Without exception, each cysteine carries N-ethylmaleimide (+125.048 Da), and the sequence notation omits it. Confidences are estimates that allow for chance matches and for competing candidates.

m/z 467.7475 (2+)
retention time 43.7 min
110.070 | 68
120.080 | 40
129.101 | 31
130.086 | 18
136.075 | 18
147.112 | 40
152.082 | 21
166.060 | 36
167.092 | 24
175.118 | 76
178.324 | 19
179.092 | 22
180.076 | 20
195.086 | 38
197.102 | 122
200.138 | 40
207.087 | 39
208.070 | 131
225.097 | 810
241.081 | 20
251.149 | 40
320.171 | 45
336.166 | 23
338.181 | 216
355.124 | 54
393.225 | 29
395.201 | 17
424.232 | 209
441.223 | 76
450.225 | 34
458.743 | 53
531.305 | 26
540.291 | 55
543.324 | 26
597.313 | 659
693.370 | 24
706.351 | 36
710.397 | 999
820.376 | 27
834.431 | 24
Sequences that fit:
* SHLGFFAR (near certain, 99%)
PTMs: none; Formula: C44H63N13O10; Theoretical neutral mass: 933.4821 Da; Error: -1.8 ppm; Bonds covered: 6 of 7; Protein's organism: Rhodotorula toruloides; Neutral mass: 933.480 Da; Stretches of unproven order: F6-A7
Peak assignments: 110.070 immonium H, 120.080 immonium F, 175.118 y1, 197.102 a2, 207.087 b2-H2O, 225.097 b2, 251.149 int(HL), 320.171 b3-H2O, 336.166 b6-H2O^2, 338.181 b3, 393.225 y3, 395.201 b4, 424.232 y7^2, 458.743 parent-H2O^2, 540.291 y4, 597.313 y5, 693.370 y6-NH3, 710.397 y6

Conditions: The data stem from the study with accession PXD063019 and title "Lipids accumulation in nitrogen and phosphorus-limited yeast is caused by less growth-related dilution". Species in the dataset: Yarrowia lipolytica and Rhodotorula toruloides. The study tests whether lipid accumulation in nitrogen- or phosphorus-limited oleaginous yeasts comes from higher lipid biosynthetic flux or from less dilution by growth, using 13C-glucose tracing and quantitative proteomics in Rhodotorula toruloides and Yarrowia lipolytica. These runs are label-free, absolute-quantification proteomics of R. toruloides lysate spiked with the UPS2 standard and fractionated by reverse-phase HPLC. Experimental condition: strain: IFO0880; material: cells; method: label-free data-dependent acquisition, Orbitrap Fusion Lumos. Protein digestion was performed with trypsin. Fragment ions were generated by HCD.